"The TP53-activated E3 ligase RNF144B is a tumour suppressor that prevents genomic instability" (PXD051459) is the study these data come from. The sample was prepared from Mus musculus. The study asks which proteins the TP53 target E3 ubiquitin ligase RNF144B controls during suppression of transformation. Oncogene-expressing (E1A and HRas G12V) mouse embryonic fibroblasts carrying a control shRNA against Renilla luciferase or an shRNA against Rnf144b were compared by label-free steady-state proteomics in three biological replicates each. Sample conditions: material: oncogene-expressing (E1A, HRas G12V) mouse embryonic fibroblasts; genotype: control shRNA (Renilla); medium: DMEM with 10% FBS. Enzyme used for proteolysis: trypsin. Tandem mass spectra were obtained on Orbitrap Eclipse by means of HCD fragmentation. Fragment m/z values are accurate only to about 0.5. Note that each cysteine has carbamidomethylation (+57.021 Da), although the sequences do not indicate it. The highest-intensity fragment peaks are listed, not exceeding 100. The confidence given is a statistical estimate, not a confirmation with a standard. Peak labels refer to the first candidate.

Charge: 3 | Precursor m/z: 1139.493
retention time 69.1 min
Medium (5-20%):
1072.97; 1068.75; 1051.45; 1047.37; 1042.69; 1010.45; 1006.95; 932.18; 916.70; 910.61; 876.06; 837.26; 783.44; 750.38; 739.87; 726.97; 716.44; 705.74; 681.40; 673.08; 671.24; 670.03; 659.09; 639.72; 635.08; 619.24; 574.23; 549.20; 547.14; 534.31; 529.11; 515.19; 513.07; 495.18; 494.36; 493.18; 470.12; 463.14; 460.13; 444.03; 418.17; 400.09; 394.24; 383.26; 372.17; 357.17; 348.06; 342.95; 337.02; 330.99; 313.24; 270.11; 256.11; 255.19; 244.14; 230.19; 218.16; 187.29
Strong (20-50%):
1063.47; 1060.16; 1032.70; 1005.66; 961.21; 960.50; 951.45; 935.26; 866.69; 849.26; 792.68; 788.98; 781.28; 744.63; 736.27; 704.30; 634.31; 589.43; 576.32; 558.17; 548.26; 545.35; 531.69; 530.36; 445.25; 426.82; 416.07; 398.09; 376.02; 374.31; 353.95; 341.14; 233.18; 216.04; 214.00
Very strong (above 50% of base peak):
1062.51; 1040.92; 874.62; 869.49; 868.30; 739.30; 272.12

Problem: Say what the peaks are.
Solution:
272.12  y2 +PR
460.13  y4 +ST
547.14  y5 +S
634.31  y6 +S
781.28  y7 +F
868.30  y8 +S
1062.51  y10 +GH
589.43  y11(2+) +D
739.30  y14(2+) +AQT
874.62  y17(2+) +GNV
960.50  y19(2+) +TA
1040.92  y20(2+) +C
216.04  b3 +SAG
376.02  b4 +C
463.14  b5 +S
576.32  b6 +L
736.27  b7 +C
951.45  b10 or y19-H2O(2+)
1063.47  y10 iso1

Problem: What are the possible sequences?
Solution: {"SAGCSLCSAGWSLCTAGNVAQTDGHSFSSSTPR": "99%"}